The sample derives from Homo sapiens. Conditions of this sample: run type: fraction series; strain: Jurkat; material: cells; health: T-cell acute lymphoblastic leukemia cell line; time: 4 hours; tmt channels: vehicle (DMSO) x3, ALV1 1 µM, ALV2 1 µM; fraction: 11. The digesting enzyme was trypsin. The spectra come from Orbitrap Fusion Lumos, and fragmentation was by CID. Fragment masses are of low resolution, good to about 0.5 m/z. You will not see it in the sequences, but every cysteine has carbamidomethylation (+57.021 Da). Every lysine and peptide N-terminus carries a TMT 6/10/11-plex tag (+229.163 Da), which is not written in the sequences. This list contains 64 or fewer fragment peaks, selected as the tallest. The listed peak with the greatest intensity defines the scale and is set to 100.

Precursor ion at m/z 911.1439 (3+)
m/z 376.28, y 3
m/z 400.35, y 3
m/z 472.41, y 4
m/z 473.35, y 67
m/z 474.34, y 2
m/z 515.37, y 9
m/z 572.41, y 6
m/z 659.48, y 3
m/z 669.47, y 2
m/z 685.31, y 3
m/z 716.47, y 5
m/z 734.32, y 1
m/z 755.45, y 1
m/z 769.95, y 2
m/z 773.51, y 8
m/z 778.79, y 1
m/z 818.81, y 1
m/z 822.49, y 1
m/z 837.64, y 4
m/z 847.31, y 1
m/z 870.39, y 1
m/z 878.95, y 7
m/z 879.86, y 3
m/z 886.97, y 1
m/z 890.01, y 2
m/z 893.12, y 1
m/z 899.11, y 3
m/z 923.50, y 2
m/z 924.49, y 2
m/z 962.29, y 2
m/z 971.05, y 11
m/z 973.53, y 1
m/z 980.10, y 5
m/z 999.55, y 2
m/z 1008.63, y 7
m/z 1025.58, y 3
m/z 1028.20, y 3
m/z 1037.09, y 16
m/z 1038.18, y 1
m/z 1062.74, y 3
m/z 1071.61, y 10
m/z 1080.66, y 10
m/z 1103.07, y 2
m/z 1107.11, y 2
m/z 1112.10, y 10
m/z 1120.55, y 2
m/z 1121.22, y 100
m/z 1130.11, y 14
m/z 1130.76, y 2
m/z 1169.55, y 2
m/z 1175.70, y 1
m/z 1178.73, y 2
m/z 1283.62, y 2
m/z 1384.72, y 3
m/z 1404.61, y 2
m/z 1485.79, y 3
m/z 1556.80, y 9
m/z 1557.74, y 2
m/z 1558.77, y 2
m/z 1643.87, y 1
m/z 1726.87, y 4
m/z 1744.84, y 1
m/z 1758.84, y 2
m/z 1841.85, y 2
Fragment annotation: 376.28: y1 +K; 473.35: y2 +P; 572.41: y3 +V; 659.48: y4 +S; 716.47: y5 +G; 773.51: y6 +G; 1175.70: y10; 400.35: b2 +VA; 515.37: b3 +D; 837.64: b7; 924.49: b8 +S; 1025.58: b9 +T; 1283.62: b12 +GSN; 1384.72: b13 +T; 1485.79: b14 +T; 1556.80: b15 +A; 1643.87: b16 +S; 1758.84: b17 +D; 980.10: b19^2+ +SL; 1037.09: b21^2+ +GG; 1080.66: b22^2+ +S; 1130.11: b23^2+ +V; 769.95: b15-H2O^2+; 971.05: b19-H2O^2+; 999.55: b20-H2O^2+; 1028.20: b21-H2O^2+; 1121.22: b23-H2O^2+; 1071.61: y9-NH3 or b22-H2O^2+; 474.34: y2 isotope; 1557.74: b15 isotope
Assignment: VADPGPASTGSNTTASDSLGGSVPK 99%
Mods: only the fixed ones
Calculated mass: 2730.4078 Da
Precursor mass error: +0.8 ppm
Share of listed intensity explained: 79%
Bond coverage: 17 of 24
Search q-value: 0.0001
Taxon: Homo sapiens